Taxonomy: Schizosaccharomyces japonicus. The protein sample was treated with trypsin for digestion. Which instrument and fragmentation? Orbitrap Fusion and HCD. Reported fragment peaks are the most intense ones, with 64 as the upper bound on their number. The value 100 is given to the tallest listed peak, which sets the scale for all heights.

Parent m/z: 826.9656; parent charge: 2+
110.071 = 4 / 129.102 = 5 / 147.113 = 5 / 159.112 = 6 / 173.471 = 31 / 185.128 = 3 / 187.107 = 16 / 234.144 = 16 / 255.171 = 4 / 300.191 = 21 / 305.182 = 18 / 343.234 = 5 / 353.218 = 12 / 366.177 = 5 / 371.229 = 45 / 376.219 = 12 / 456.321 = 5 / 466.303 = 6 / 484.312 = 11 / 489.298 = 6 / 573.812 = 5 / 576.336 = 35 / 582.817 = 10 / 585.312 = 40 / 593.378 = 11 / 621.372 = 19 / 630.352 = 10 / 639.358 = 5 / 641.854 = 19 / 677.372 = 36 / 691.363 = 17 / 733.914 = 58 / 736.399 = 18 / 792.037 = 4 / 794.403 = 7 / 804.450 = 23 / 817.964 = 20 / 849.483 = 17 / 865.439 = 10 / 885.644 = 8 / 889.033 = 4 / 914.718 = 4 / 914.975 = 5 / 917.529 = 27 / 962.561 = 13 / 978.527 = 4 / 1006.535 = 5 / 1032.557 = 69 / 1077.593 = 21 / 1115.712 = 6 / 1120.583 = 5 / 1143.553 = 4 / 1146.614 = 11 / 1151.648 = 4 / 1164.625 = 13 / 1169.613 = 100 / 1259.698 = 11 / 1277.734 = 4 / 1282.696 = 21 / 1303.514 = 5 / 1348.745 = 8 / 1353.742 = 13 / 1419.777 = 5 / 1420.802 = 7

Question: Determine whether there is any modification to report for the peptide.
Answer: Nope.

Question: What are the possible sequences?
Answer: SVIALHDLLDSLAASK
How sure: 99%
Lower-ranked matches: none

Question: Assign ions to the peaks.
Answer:
ion	m/z
immonium H	110.071
y1-H2O	129.102
y1	147.113
a2	159.112
int IA	185.128
b2	187.107
y2	234.144
b3	300.191
y3	305.182
a4	343.234
b4-H2O	353.218
int LHD	366.177
b4	371.229
y4	376.219
a5	456.321
b5-H2O	466.303
b5	484.312
y5	489.298
b11-H2O++	573.812
y6	576.336
b11++	582.817
y11++	585.312
a6	593.378
b6	621.372
b12-H2O++	630.352
b12++	639.358
y12++	641.854
y13++	677.372
y7	691.363
y14++	733.914
b7	736.399
y8	804.450
p-H2O++	817.964
b8	849.483
y9	917.529
b9	962.561
y10	1032.557
b10	1077.593
b11-H2O	1146.614
b11	1164.625
y11	1169.613
b12-H2O	1259.698
y12	1282.696
b13	1348.745
y13	1353.742
b14	1419.777

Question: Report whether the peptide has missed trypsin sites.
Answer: The peptide contains none.